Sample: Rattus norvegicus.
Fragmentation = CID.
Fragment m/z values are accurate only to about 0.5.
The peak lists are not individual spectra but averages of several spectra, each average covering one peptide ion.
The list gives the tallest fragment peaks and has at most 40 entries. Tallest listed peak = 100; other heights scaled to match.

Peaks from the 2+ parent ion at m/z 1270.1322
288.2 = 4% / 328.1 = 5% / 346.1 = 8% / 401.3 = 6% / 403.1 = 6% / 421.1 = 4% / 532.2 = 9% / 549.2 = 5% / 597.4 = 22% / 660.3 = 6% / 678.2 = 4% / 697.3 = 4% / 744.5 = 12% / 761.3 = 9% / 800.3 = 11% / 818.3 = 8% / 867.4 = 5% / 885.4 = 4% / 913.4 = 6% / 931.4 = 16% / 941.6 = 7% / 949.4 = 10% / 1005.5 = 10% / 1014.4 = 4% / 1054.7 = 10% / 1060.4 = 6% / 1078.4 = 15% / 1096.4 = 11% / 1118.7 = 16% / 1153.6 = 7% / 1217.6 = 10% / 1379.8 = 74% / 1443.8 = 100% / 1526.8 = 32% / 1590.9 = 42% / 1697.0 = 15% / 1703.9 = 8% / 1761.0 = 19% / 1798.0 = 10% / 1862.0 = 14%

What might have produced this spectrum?
ESM[Oxidation]GEQTGLFPEVLNM[Oxidation]FPVLLR
How sure: near certain

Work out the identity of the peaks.
288.2: y2 | 401.3: y3 | 597.4: y5 | 744.5: y6 | 1005.5: y8 | 1118.7: y9 | 1217.6: y10 | 1443.8: y12 | 1590.9: y13 | 1703.9: y14 | 1761.0: y15 | 1862.0: y16 | 421.1: b4 | 678.2: b6 | 949.4: b9 | 1096.4: b10 | 346.1: b3-H2O | 403.1: b4-H2O | 532.2: b5-H2O | 660.3: b6-H2O | 761.3: b7-H2O | 818.3: b8-H2O | 931.4: b9-H2O | 1078.4: b10-H2O